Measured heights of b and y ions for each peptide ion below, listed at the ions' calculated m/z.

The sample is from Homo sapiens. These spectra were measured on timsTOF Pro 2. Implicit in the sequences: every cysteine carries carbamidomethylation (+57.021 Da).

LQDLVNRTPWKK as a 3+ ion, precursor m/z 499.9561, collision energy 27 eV
275.208 26 y(2)
357.177 35 b(3)
461.287 24 y(3)
470.261 22 b(4)
514.804 28 y(8)++
558.340 28 y(4)
571.346 37 y(9)++
628.859 100 y(10)++
683.372 24 b(6)
692.888 98 y(11)++
839.473 17 b(7)
929.532 34 y(7)
940.521 31 b(8)
1028.600 27 y(8)
1223.653 17 b(10)

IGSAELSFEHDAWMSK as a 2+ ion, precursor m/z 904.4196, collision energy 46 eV
365.185 66 y(3)
458.225 100 b(5)
571.309 88 b(6)
622.302 47 y(5)
658.341 74 b(7)
737.329 48 y(6)
805.409 57 b(8)
874.388 51 y(7)
934.452 49 b(9)
1003.430 58 y(8)
1071.510 60 b(10)
1150.499 52 y(9)
1186.537 15 b(11)
1237.531 54 y(10)
1257.575 67 b(12)
1350.615 65 y(11)
1443.654 70 b(13)
1479.657 55 y(12)
1574.694 52 b(14)

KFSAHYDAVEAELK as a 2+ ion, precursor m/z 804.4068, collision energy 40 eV
260.197 100 y(2)
276.171 40 b(2)
389.239 24 y(3)
460.277 28 y(4)
571.299 29 b(5)
589.319 40 y(5)
734.362 36 b(6)
759.425 16 y(7)
849.389 24 b(7)
874.452 25 y(8)
920.426 28 b(8)
1019.495 36 b(9)
1037.515 33 y(9)
1148.537 29 b(10)
1174.574 41 y(10)
1245.611 27 y(11)
1332.643 14 y(12)
1348.617 31 b(12)
1461.701 15 b(13)
1479.711 26 y(13)

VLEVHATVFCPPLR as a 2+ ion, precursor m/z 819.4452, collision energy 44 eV
213.160 34 b(2)
342.202 42 b(3)
441.271 53 b(4)
482.309 31 y(4)
578.330 67 b(5)
642.339 26 y(5)
649.367 63 b(6)
750.414 52 b(7)
789.408 100 y(6)
849.483 52 b(8)
888.476 34 y(7)
989.524 43 y(8)
996.551 69 b(9)
1060.561 48 y(9)
1156.582 35 b(10)
1197.620 14 y(10)
1296.688 11 y(11)
1425.731 7 y(12)